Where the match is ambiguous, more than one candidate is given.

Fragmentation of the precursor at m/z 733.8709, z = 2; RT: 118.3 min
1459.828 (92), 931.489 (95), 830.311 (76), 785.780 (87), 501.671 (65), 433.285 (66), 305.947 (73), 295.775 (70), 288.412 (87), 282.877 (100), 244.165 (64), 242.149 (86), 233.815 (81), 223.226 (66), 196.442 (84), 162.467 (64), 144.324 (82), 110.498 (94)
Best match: LQANFFEMEIPK [60%]
Precursor neutral mass: 1465.727 Da
Explained peaks: 244.165 y2 +PK | 242.149 b2 +LQ

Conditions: Sample organism: Sparus aurata. Experimental condition: material: skin mucus; treatment: hypoxia. Digest: trypsin. MS instrument: Q Exactive.